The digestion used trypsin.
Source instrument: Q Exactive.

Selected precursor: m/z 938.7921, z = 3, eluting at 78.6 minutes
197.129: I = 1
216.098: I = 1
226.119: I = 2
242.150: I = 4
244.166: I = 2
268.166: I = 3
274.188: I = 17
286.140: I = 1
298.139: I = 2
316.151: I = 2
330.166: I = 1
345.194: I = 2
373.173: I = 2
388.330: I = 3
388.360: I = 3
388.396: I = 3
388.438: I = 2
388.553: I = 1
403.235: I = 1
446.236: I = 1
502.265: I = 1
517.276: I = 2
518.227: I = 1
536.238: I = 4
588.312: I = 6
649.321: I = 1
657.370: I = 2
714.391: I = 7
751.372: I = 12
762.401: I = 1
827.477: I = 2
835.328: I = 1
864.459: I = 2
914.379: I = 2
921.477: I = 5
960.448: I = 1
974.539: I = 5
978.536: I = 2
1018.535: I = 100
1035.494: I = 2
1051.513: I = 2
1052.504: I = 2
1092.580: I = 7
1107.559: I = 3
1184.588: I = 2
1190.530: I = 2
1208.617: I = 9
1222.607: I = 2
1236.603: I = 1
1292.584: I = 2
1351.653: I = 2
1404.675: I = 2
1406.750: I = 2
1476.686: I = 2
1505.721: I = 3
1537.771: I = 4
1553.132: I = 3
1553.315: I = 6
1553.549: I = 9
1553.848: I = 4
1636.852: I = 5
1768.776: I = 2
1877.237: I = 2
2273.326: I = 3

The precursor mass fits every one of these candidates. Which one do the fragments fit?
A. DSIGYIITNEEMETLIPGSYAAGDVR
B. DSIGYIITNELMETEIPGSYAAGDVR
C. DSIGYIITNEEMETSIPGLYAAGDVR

DSIGYIITNEEMETSIPGLYAAGDVR (C). The matched b and y ions number 10 for A, 10 for B and 13 for C.

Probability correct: 0.99
Peak labels: y10+ = 1018.535; y2+ = 274.188; y7+ = 751.372; y6+ = 588.312; y9+ = 921.477; b5+ = 536.238; int. IPG = 268.166; b3+ = 316.151; y5+ = 517.276; y8+ = 864.459; b4+ = 373.173; b3-H2O+ = 298.139; b6+ = 649.321; y4+ = 446.236; int. PGLYA = 502.265; b5-H2O+ = 518.227; int. TN = 216.098; b7+ = 762.401